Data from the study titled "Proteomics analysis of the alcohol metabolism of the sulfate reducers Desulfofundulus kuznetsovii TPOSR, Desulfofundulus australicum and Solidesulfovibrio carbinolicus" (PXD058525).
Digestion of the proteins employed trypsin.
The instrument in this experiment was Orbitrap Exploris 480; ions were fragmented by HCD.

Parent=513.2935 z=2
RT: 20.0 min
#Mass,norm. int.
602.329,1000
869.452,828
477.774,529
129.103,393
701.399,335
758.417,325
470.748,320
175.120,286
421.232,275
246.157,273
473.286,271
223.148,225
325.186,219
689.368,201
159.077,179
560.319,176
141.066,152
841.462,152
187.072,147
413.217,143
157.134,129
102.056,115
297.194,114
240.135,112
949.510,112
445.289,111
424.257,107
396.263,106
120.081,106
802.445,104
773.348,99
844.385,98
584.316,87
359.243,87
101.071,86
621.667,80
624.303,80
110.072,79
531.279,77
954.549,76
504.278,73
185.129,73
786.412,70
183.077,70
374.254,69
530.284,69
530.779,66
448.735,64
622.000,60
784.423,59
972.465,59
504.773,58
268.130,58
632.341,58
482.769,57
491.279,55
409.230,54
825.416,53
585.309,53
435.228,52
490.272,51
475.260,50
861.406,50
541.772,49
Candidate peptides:
1) ALT[Dehydrated]GVENLAR (good)
Modified residues: dehydration on T3 | Chemical formula: C44H76N14O14 | Calculated mass: 1024.5665 Da | Mass error: +5.8 ppm | Explained intensity: 50% | Cleavages seen: 9 of 9 | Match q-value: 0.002 | From protein: Protein translocase subunit SecY (secY, A0A4P6HMH9) | Protein positions: 2-11 | Residues the ladder does not order: none
Peak identities: 102.056 (imm E) | 141.066 (internal-T[Dehydrated]G) | 157.134 (a2+) | 175.120 (y1+) | 185.129 (b2+) | 240.135 (internal-T[Dehydrated]GV) | 246.157 (y2+) | 297.194 (a4+) | 325.186 (b4+) | 359.243 (y3+) | 396.263 (a5+) | 421.232 (y8++) | 424.257 (b5+) | 473.286 (y4+) | 477.774 (y9++) | 584.316 (y5-H2O+) | 585.309 (y5-NH3+) | 602.329 (y5+) | 701.399 (y6+) | 758.417 (y7+) | 841.462 (y8+) | 954.549 (y9+)